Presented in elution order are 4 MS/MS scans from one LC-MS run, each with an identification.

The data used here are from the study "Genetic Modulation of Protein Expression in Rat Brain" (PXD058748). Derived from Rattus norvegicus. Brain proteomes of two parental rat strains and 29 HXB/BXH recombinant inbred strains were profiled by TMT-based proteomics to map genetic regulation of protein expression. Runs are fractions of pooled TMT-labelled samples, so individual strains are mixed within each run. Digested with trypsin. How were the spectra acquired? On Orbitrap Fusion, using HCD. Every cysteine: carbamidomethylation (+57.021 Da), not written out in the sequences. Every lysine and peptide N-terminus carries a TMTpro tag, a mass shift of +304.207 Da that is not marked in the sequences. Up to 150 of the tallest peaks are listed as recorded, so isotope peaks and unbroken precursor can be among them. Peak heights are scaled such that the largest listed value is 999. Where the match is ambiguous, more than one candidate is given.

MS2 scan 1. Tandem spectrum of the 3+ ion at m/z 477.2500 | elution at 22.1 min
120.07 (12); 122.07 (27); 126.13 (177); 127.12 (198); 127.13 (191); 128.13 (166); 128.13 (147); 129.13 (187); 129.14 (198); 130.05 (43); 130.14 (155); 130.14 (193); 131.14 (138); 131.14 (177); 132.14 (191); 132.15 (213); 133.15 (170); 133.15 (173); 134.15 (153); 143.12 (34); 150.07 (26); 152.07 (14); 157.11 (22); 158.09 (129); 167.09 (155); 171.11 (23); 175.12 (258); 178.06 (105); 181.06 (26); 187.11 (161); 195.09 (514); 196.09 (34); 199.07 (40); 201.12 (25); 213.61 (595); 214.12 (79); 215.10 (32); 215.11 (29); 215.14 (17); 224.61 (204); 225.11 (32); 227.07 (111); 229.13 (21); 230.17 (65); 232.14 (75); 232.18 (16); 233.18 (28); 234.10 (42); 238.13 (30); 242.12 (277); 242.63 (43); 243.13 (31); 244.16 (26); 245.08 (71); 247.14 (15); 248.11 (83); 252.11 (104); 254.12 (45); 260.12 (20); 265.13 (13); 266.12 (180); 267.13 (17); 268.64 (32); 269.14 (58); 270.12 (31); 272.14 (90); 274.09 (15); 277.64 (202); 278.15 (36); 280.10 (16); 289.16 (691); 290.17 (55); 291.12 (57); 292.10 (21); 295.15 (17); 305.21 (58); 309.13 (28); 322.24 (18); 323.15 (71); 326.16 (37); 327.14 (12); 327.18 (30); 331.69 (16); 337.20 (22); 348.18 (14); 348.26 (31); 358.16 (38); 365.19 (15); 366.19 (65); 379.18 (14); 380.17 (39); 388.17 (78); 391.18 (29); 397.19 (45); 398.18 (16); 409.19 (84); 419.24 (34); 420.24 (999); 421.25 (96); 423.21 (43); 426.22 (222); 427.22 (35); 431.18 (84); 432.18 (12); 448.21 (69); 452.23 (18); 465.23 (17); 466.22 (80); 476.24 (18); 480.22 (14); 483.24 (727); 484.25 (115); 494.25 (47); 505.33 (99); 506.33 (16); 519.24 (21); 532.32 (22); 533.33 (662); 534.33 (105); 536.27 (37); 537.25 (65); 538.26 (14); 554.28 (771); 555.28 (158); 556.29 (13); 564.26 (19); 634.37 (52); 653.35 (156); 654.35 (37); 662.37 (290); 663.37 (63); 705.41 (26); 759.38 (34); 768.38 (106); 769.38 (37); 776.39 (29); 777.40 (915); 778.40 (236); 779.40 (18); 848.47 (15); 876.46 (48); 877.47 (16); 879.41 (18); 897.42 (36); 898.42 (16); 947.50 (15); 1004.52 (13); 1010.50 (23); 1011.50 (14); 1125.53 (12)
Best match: DLEDVAGHGGR, probability 99%
Modifications: only the fixed ones
Theoretical neutral mass: 1428.7282 Da
Precursor mass error: -0.0 ppm
Explained intensity: 86%
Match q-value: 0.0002
Protein: Cd99 protein (Cd99, B4F7A5)
Protein's organism: Rattus norvegicus
Labelled peaks: 175.12 -> y1, 232.14 -> y2, 289.16 -> y3, 426.22 -> y4, 213.61 -> y4²⁺, 483.24 -> y5, 242.12 -> y5²⁺, 554.28 -> y6, 277.64 -> y6²⁺, 653.35 -> y7, 327.18 -> y7²⁺, 768.38 -> y8, 897.42 -> y9, 1010.50 -> y10, 420.24 -> b1, 533.33 -> b2, 662.37 -> b3, 777.40 -> b4, 876.46 -> b5, 947.50 -> b6, 1004.52 -> b7, 157.11 -> y1-H2O, 158.09 -> y1-NH3, 215.11 -> y2-NH3, 272.14 -> y3-NH3, 409.19 -> y4-NH3, 466.22 -> y5-NH3, 537.25 -> y6-NH3, 879.41 -> y9-H2O, 759.38 -> b4-H2O, 505.33 -> a2, 634.37 -> a3, 848.47 -> a5, 143.12 -> int. VA-CO, 167.09 -> int. GH-CO, 171.11 -> int. VA, 187.11 -> int. DV-CO, 195.09 -> int. GH, 215.10 -> int. DV, 215.14 -> int. LE-CO, 227.07 -> int. ED-H2O, 243.13 -> int. LE, 245.08 -> int. ED, 252.11 -> int. GHG, 266.12 -> int. AGH, 309.13 -> int. GHGG, 323.15 -> int. AGHG, 358.16 -> int. LED, 365.19 -> int. VAGH, 305.21 -> intact tag, 126.13 -> reporter ion, 127.12 -> reporter ion, 127.13 -> reporter ion, 128.13 -> reporter ion, 128.13 -> reporter ion, 129.13 -> reporter ion, 129.14 -> reporter ion, 130.14 -> reporter ion, 130.14 -> reporter ion, 131.14 -> reporter ion, 131.14 -> reporter ion, 132.14 -> reporter ion, 132.15 -> reporter ion, 133.15 -> reporter ion, 133.15 -> reporter ion, 134.15 -> reporter ion, 196.09 -> int. GH iso1, 214.12 -> y4²⁺ iso1, 242.63 -> y5²⁺ iso1, 267.13 -> int. AGH iso1, 278.15 -> y6²⁺ iso1, 290.17 -> y3 iso1, 421.25 -> b1 iso1, 427.22 -> y4 iso1, 484.25 -> y5 iso1, 506.33 -> a2 iso1, 534.33 -> b2 iso1, 538.26 -> y6-NH3 iso1, 555.28 -> y6 iso1, 556.29 -> y6 iso2, 654.35 -> y7 iso1, 663.37 -> b3 iso1, 769.38 -> y8 iso1, 778.40 -> b4 iso1, 779.40 -> b4 iso2, 877.47 -> b5 iso1, 898.42 -> y9 iso1, 1011.50 -> y10 iso1

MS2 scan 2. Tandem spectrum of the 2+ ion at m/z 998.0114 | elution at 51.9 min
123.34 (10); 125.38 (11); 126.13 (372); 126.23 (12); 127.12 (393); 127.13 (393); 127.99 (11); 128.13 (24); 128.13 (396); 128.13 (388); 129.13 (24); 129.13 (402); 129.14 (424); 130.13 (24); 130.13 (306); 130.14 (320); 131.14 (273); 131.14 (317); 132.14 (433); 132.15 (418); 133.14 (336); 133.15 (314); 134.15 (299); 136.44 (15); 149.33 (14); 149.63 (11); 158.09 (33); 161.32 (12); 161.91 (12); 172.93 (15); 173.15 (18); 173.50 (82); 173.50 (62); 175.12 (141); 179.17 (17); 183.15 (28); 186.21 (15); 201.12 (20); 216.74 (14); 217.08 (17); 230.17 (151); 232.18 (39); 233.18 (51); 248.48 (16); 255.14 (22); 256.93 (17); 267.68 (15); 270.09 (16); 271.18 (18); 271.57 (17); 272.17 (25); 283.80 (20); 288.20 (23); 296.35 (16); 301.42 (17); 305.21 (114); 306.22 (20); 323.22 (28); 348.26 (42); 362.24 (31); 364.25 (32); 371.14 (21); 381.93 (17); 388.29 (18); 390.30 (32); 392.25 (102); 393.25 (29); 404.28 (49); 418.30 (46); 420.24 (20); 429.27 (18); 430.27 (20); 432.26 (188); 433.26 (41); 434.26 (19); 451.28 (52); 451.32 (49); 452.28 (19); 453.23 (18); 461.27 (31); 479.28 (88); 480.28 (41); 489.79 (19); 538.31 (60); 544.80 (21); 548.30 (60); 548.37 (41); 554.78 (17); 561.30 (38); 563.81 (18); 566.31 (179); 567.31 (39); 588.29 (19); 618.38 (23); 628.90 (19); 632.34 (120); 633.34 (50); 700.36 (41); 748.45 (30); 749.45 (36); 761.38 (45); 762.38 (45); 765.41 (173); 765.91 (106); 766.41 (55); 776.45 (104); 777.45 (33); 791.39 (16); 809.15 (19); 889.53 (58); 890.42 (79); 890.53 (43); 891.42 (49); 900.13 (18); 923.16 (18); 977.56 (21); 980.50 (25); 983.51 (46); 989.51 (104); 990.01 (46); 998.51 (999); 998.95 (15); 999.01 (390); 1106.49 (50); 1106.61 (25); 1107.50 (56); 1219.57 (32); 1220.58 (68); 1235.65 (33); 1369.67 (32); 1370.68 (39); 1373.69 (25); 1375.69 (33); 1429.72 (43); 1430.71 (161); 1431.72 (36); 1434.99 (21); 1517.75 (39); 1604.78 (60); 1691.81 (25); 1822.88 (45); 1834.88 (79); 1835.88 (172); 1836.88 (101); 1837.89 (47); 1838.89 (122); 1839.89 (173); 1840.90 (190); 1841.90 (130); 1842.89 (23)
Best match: SSSPILSEEEAEGSLR, probability 99%
Modifications: only the fixed ones
Theoretical neutral mass: 1994.0129 Da
Precursor mass error: -2.3 ppm
Explained intensity: 61%
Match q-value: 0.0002
Labelled peaks: 175.12 -> y1, 288.20 -> y2, 432.26 -> y4, 561.30 -> y5, 632.34 -> y6, 761.38 -> y7, 890.42 -> y8, 1106.49 -> y10, 1219.57 -> y11, 1429.72 -> y13, 392.25 -> b1, 479.28 -> b2, 566.31 -> b3, 776.45 -> b5, 889.53 -> b6, 158.09 -> y1-NH3, 271.18 -> y2-NH3, 461.27 -> b2-H2O, 548.30 -> b3-H2O, 364.25 -> a1, 451.28 -> a2, 538.31 -> a3, 748.45 -> a5, 989.51 -> prec-NH3²⁺, 305.21 -> intact tag, 126.13 -> reporter ion, 127.12 -> reporter ion, 127.13 -> reporter ion, 128.13 -> reporter ion, 128.13 -> reporter ion, 128.13 -> reporter ion, 129.13 -> reporter ion, 129.13 -> reporter ion, 129.14 -> reporter ion, 130.13 -> reporter ion, 130.13 -> reporter ion, 130.14 -> reporter ion, 131.14 -> reporter ion, 131.14 -> reporter ion, 132.14 -> reporter ion, 132.15 -> reporter ion, 133.14 -> reporter ion, 133.15 -> reporter ion, 134.15 -> reporter ion, 306.22 -> intact tag iso1, 393.25 -> b1 iso1, 433.26 -> y4 iso1, 452.28 -> a2 iso1, 480.28 -> b2 iso1, 567.31 -> b3 iso1, 633.34 -> y6 iso1, 777.45 -> b5 iso1, 890.53 -> b6 iso1, 891.42 -> y8 iso1, 990.01 -> prec-NH3²⁺ iso1, 1107.50 -> y10 iso1

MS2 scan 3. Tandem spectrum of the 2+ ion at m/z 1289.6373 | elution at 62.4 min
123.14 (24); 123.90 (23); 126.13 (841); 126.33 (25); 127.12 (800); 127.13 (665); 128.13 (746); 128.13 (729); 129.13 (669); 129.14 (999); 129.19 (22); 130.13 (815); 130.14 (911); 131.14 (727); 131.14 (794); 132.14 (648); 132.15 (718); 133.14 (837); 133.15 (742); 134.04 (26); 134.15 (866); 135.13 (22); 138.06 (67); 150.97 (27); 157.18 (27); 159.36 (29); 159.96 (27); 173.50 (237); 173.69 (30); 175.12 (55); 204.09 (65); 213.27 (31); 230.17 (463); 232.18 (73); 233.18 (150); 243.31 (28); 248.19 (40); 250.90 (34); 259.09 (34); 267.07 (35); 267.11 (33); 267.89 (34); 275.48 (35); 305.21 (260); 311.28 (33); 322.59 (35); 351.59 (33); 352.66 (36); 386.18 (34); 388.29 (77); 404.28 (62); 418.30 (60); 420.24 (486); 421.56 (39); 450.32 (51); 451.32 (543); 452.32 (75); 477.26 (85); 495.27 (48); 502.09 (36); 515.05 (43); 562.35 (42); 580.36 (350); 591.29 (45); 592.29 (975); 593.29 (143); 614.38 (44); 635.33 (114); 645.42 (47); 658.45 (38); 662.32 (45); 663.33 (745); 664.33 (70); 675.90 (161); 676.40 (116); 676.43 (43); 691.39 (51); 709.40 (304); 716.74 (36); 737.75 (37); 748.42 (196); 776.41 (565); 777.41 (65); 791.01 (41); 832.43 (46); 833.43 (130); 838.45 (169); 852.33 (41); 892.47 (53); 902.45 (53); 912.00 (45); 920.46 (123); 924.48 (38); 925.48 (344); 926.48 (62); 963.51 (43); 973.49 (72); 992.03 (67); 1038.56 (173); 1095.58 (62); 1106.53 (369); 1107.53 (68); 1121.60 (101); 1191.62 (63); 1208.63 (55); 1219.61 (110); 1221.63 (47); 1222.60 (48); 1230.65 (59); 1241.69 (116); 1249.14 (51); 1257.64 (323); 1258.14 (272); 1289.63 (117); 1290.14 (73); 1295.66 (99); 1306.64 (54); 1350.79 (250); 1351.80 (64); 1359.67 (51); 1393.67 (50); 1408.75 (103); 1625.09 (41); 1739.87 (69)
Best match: DGDAIGSADLSSM[Oxidation]LSEEEK, probability 99%
Modifications: oxidation on M13
Theoretical neutral mass: 2577.2613 Da
Precursor mass error: -0.5 ppm
Explained intensity: 84%
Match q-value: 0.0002
Protein: TPD52 like 1 (Tpd52l1, A0A8I6G8U7)
Protein's organism: Rattus norvegicus
Labelled peaks: 451.32 -> y1, 580.36 -> y2, 709.40 -> y3, 838.45 -> y4, 925.48 -> y5, 1038.56 -> y6, 1359.67 -> y9, 420.24 -> b1, 477.26 -> b2, 592.29 -> b3, 663.33 -> b4, 776.41 -> b5, 833.43 -> b6, 920.46 -> b7, 1106.53 -> b9, 1219.61 -> b10, 1306.64 -> b11, 1393.67 -> b12, 562.35 -> y2-H2O, 691.39 -> y3-H2O, 1121.60 -> y7-CH4SO, 1208.63 -> y8-CH4SO, 1295.66 -> y9-CH4SO, 1408.75 -> y10-CH4SO, 902.45 -> b7-H2O, 973.49 -> b8-H2O, 635.33 -> a4, 748.42 -> a5, 892.47 -> a7, 1191.62 -> a10, 1257.64 -> prec-CH4SO²⁺, 1289.63 -> prec²⁺, 259.09 -> int. EE, 305.21 -> intact tag, 126.13 -> reporter ion, 127.12 -> reporter ion, 127.13 -> reporter ion, 128.13 -> reporter ion, 128.13 -> reporter ion, 129.13 -> reporter ion, 129.14 -> reporter ion, 130.13 -> reporter ion, 130.14 -> reporter ion, 131.14 -> reporter ion, 131.14 -> reporter ion, 132.14 -> reporter ion, 132.15 -> reporter ion, 133.14 -> reporter ion, 133.15 -> reporter ion, 134.15 -> reporter ion, 452.32 -> y1 iso1, 593.29 -> b3 iso1, 664.33 -> b4 iso1, 777.41 -> b5 iso1, 926.48 -> y5 iso1, 1107.53 -> b9 iso1, 1258.14 -> prec-CH4SO²⁺ iso1, 1290.14 -> prec²⁺ iso1

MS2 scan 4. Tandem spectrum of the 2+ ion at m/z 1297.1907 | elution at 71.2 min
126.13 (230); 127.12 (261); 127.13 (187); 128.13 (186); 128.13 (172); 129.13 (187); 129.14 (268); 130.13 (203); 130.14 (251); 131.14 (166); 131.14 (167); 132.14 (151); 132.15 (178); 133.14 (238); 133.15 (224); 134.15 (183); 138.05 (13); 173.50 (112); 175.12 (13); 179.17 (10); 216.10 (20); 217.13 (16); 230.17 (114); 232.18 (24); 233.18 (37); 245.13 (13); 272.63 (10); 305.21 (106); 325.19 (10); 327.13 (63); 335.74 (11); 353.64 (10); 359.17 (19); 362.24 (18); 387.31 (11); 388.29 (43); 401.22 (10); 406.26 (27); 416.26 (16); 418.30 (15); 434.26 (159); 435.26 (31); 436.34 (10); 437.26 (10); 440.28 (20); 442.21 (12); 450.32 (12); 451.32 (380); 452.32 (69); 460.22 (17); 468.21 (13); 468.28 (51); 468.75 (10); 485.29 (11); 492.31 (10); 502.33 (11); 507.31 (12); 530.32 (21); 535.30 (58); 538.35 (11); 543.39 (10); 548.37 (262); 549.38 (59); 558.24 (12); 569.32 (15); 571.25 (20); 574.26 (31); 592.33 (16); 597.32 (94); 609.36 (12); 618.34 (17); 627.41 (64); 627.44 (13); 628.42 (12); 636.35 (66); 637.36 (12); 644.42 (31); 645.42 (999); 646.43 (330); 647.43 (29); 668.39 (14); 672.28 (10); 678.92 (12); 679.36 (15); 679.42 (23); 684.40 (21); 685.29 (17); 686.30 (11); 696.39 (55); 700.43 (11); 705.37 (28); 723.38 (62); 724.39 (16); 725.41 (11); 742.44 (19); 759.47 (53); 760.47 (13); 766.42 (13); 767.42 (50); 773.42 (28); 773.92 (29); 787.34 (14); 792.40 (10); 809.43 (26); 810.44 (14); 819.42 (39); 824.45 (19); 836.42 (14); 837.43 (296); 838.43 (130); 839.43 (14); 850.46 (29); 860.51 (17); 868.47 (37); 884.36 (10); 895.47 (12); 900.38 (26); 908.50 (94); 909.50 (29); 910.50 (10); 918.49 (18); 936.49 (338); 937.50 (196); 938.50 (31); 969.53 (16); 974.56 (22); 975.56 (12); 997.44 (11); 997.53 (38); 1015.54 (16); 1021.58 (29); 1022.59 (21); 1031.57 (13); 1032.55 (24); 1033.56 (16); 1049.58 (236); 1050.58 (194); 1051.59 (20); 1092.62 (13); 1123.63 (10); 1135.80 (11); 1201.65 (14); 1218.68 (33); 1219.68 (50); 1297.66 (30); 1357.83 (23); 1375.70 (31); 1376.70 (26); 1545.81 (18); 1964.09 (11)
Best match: ETTSNVLPNDPFNTNPPK, probability 99%
Modifications: only the fixed ones
Theoretical neutral mass: 2592.3681 Da
Precursor mass error: -0.5 ppm
Explained intensity: 85%
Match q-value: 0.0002
Protein: Zinc finger protein 830 (Znf830, Q3MHS2)
Protein's organism: Rattus norvegicus
Labelled peaks: 451.32 -> y1, 548.37 -> y2, 645.42 -> y3, 759.47 -> y4, 860.51 -> y5, 974.56 -> y6, 1218.68 -> y8, 434.26 -> b1, 535.30 -> b2, 636.35 -> b3, 723.38 -> b4, 837.43 -> b5, 936.49 -> b6, 1049.58 -> b7, 1375.70 -> b10, 627.41 -> y3-H2O, 742.44 -> y4-NH3, 1201.65 -> y8-NH3, 618.34 -> b3-H2O, 705.37 -> b4-H2O, 819.42 -> b5-H2O, 918.49 -> b6-H2O, 1031.57 -> b7-H2O, 1032.55 -> b7-NH3, 406.26 -> a1, 507.31 -> a2, 809.43 -> a5, 908.50 -> a6, 1021.58 -> a7, 216.10 -> int. NT, 217.13 -> int. PF-CO, 245.13 -> int. PF, 325.19 -> int. LPN, 327.13 -> int. PND, 359.17 -> int. PFN, 460.22 -> int. PFNT, 571.25 -> int. PNDPF, 574.26 -> int. PFNTN, 685.29 -> int. PNDPFN, 305.21 -> intact tag, 126.13 -> reporter ion, 127.12 -> reporter ion, 127.13 -> reporter ion, 128.13 -> reporter ion, 128.13 -> reporter ion, 129.13 -> reporter ion, 129.14 -> reporter ion, 130.13 -> reporter ion, 130.14 -> reporter ion, 131.14 -> reporter ion, 131.14 -> reporter ion, 132.14 -> reporter ion, 132.15 -> reporter ion, 133.14 -> reporter ion, 133.15 -> reporter ion, 134.15 -> reporter ion, 435.26 -> b1 iso1, 452.32 -> y1 iso1, 549.38 -> y2 iso1, 628.42 -> y3-H2O iso1, 637.36 -> b3 iso1, 646.43 -> y3 iso1, 647.43 -> y3 iso2, 686.30 -> int. PNDPFN iso1, 724.39 -> b4 iso1, 760.47 -> y4 iso1, 810.44 -> a5 iso1, 838.43 -> b5 iso1, 839.43 -> b5 iso2, 909.50 -> a6 iso1, 910.50 -> a6 iso2, 937.50 -> b6 iso1, 938.50 -> b6 iso2, 975.56 -> y6 iso1, 1022.59 -> a7 iso1, 1033.56 -> b7-NH3 iso1, 1050.58 -> b7 iso1, 1051.59 -> b7 iso2, 1219.68 -> y8 iso1, 1376.70 -> b10 iso1